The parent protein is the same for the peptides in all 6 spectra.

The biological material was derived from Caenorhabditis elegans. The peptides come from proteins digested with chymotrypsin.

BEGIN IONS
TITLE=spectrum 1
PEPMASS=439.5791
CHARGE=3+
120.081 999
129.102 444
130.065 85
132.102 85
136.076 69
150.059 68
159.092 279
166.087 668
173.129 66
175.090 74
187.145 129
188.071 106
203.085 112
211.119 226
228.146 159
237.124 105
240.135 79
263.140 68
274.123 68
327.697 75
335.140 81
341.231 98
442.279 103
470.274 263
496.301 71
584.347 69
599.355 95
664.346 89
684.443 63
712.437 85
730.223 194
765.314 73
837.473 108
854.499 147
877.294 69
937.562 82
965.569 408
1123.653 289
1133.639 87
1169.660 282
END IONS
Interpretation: ARIEPNRKWF, probability 99%
Ion assignments: [(120.081, "Imm-F"), (159.092, "Imm-W"), (166.087, "y1"), (211.119, "b2-NH3"), (228.146, "b2"), (341.231, "b3"), (442.279, "a4"), (470.274, "b4"), (496.301, "int. PNRK"), (664.346, "b6-NH3"), (837.473, "b7"), (965.569, "b8"), (1133.639, "b9-H2O")]

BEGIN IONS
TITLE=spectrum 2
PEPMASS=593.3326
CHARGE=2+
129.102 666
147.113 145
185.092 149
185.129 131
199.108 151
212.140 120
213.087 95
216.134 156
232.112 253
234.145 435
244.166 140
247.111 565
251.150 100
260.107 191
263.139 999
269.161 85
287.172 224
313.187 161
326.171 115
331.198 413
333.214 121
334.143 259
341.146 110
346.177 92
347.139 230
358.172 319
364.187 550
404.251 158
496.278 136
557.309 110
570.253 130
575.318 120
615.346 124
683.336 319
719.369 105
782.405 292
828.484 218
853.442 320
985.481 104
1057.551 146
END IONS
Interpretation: KGGDPDIVAVSK, probability 90%
Ion assignments: [(129.102, "y1-H2O"), (147.113, "y1"), (216.134, "y2-H2O"), (234.145, "y2"), (326.171, "int. PDI"), (333.214, "y3"), (341.146, "b4-NH3"), (358.172, "b4"), (404.251, "y4"), (496.278, "int. PDIVA"), (570.253, "b6"), (683.336, "b7"), (782.405, "b8"), (828.484, "y8"), (853.442, "b9"), (1057.551, "y11")]

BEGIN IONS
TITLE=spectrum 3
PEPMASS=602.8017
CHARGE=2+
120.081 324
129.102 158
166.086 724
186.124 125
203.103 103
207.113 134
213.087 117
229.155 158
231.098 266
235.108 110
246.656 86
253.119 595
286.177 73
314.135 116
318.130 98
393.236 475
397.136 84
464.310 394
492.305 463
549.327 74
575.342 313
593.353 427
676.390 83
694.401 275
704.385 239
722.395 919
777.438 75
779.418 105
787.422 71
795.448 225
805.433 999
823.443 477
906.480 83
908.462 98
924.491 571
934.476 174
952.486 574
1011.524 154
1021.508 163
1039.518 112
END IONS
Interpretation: RVHVTETESF, probability 99%
Ion assignments: [(120.081, "Imm-F"), (166.086, "y1"), (203.103, "int. TE-CO"), (213.087, "int. TE-H2O"), (231.098, "int. TE"), (235.108, "y2-H2O"), (253.119, "y2"), (318.130, "int. TES"), (393.236, "b3"), (464.310, "a4"), (492.305, "b4"), (575.342, "b5-H2O"), (593.353, "b5"), (694.401, "a6"), (704.385, "b6-H2O"), (722.395, "b6"), (795.448, "a7"), (805.433, "b7-H2O"), (823.443, "b7"), (924.491, "a8"), (934.476, "b8-H2O"), (952.486, "b8"), (1011.524, "a9"), (1021.508, "b9-H2O"), (1039.518, "b9")]

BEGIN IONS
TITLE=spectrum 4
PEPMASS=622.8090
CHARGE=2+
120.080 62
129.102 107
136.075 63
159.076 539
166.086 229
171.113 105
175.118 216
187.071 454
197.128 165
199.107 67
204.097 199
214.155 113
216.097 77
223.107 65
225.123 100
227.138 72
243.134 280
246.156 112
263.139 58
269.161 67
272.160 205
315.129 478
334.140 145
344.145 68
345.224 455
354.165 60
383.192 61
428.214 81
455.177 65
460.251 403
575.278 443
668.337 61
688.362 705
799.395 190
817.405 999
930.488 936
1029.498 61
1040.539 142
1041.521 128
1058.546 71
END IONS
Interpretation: DAQLELDDVAR, probability 99%
Ion assignments: [(159.076, "a2"), (171.113, "int. VA"), (175.118, "y1"), (187.071, "b2"), (225.123, "int. LE-H2O"), (243.134, "int. LE"), (246.156, "y2"), (315.129, "b3"), (344.145, "int. LDD"), (345.224, "y3"), (428.214, "b4"), (460.251, "y4"), (575.278, "y5"), (688.362, "y6"), (799.395, "y7-H2O"), (817.405, "y7"), (930.488, "y8"), (1040.539, "y9-H2O"), (1041.521, "y9-NH3"), (1058.546, "y9")]

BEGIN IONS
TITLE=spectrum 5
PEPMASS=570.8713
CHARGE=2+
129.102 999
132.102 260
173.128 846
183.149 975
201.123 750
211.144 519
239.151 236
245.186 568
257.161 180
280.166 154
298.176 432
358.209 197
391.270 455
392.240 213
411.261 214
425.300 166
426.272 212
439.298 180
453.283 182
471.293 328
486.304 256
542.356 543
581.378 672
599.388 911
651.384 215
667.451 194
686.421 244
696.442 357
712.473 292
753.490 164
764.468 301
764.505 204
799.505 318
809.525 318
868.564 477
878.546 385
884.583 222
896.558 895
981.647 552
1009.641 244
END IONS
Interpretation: KQTKLPISLL, probability 99%
Ion assignments: [(132.102, "y1"), (239.151, "b2-H2O"), (245.186, "y2"), (257.161, "b2"), (280.166, "int. PIS-H2O"), (298.176, "int. PIS"), (358.209, "b3"), (411.261, "int. LPIS"), (471.293, "int. QTKL"), (486.304, "b4"), (542.356, "y5"), (581.378, "b5-H2O"), (599.388, "b5"), (696.442, "b6"), (809.525, "b7"), (868.564, "a8"), (878.546, "b8-H2O"), (884.583, "y8"), (896.558, "b8"), (981.647, "a9"), (1009.641, "b9")]

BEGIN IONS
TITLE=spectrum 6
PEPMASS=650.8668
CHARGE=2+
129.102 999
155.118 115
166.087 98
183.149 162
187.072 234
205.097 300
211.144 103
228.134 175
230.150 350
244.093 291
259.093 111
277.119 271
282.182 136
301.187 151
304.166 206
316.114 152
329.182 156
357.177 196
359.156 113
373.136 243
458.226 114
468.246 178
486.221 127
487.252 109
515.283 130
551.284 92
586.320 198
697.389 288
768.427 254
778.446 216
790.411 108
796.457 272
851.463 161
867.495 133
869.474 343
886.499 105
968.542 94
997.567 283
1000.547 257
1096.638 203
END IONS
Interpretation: KTAPIAGETKVW, probability 99%
Ion assignments: [(205.097, "y1"), (230.150, "b2"), (282.182, "int. API"), (301.187, "b3"), (304.166, "y2"), (359.156, "int. AGET"), (468.246, "int. PIAGE"), (768.427, "b8"), (790.411, "y7"), (851.463, "b9-H2O"), (869.474, "b9"), (997.567, "b10"), (1000.547, "y9"), (1096.638, "b11")]

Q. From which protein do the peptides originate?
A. Nucleolar GTP-binding protein 2 (ngp-1, Q9XXN4).

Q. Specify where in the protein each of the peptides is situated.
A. ARIEPNRKWF (90-99), KQTKLPISLL (130-139), RVHVTETESF (147-156), KTAPIAGETKVW (352-363), KGGDPDIVAVSK (449-460), DAQLELDDVAR (507-517).

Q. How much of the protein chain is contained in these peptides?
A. A total of 65 of 651 residues (10%).